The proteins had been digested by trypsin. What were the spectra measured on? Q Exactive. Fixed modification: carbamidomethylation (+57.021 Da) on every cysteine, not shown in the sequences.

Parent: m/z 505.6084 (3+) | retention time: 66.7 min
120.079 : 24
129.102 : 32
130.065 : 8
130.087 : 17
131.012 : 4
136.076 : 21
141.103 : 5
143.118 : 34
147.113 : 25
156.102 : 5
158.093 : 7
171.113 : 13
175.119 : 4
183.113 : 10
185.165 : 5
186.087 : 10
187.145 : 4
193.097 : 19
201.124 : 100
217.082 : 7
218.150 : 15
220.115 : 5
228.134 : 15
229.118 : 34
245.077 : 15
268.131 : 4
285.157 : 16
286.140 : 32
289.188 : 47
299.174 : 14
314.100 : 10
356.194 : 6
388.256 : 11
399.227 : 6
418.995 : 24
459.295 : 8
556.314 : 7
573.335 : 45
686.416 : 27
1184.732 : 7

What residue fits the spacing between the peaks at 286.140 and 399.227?
The match is leucine or isoleucine (L/I): gap 113.087, residue mass 113.084.

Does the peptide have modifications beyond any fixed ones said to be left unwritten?
The answer is no.

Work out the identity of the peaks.
147.11: y1 +K | 218.15: y2 +A | 289.19: y3 +A | 388.26: y4 +V | 459.30: y5 +A | 573.34: y6 +N | 686.42: y7 +L | 229.12: b2 +DL | 286.14: b3 +G | 399.23: b4 +L | 129.10: y1-H2O | 130.09: y1-NH3 | 556.31: y6-NH3 | 268.13: b3-H2O | 201.12: a2 | 143.12: internal LG-CO | 158.09: internal NA-CO | 171.11: internal LG | 186.09: internal NA | 217.08: internal ES | 228.13: internal LN | 245.08: internal DE | 285.16: internal NAV | 299.17: internal LNA | 356.19: internal NAVA

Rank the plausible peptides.
DLGLDESVLNAVAAK, 99%

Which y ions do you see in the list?
y1, y2, y3, y4, y5, y6 and y7.

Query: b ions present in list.
b2, b3 and b4.